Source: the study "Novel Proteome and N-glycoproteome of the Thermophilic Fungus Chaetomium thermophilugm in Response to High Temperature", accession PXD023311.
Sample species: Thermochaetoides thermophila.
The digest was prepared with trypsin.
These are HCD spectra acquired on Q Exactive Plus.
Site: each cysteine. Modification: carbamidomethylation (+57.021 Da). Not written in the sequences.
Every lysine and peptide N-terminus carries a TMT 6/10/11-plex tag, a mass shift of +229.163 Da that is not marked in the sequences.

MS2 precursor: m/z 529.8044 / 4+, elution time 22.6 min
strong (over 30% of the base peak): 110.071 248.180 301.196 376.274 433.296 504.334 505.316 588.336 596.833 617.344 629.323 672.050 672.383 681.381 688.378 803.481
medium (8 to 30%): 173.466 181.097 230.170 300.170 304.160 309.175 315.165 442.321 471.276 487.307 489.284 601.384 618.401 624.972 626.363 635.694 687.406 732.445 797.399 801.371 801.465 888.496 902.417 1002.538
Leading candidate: ASTQALSNPTLANIEK
Estimated confidence: high
Other candidates: none
Intensity explained: 43%
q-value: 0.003
Protein match: Cytochrome c oxidase polypeptide V (CTHT_0001220, G0RZ05)
Neutral mass: 2115.188 Da
Cleavage: one end was not made by the enzyme
Order not fixed by the main ion series: A1-T3, P9-L11
Identified fragments: 505.316 y2, 376.274 y1, 688.378 b5, 617.344 b4, 803.481 y5, 230.170 tag ion, 732.445 y4, 618.401 y3, 1002.538 b8, 801.465 b6, 489.284 b3, 487.307 y2-H2O, 315.165 int LSN, 888.496 b7, 471.276 b3-H2O